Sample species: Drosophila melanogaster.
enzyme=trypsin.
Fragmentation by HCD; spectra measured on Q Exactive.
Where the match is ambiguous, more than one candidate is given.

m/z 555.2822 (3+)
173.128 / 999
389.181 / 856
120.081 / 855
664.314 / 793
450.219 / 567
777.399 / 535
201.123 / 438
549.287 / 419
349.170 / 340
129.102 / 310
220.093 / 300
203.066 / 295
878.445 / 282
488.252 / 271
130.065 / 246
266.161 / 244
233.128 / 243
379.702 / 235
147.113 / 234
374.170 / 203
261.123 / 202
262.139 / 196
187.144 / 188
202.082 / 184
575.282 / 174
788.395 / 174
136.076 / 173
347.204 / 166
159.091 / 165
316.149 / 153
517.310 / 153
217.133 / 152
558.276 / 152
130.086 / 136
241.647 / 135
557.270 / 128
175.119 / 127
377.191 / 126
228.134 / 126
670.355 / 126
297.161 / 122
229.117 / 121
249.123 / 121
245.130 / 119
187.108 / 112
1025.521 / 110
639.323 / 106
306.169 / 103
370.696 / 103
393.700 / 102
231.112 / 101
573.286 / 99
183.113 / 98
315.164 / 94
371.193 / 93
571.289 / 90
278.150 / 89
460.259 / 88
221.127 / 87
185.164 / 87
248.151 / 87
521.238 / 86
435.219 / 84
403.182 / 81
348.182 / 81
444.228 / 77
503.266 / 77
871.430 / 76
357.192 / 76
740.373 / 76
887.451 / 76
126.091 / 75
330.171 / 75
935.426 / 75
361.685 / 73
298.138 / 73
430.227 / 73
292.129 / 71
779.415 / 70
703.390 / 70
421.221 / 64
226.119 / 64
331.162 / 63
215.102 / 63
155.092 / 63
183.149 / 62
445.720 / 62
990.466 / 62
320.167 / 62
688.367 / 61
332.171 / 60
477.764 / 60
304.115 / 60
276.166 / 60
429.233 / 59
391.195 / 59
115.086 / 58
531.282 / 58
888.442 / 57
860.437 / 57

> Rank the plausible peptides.
HKPFEFTLDVTSDK, 99%

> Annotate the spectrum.
120.081  Imm-F
664.314  y(6)
450.219  y(4)
777.399  y(7)
549.287  y(5)
349.170  y(3)
129.102  y(1)-H2O
878.445  y(8)
266.161  b(2)
147.113  y(1)
374.170  internal PFE
262.139  y(2)
316.149  internal DVT
558.276  b(9)++
130.086  y(1)-NH3
1025.521  y(9)
639.323  b(5)
393.700  b(6)++
248.151  b(2)-H2O
521.238  internal PFEF
435.219  b(7)-H2O++
403.182  internal DVTS
444.228  b(7)++
298.138  internal DVT-H2O
331.162  y(3)-H2O
320.167  b(5)++
304.115  internal TSD
429.233  internal TLDV
531.282  y(5)-H2O
860.437  y(8)-H2O

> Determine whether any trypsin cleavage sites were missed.
Zero.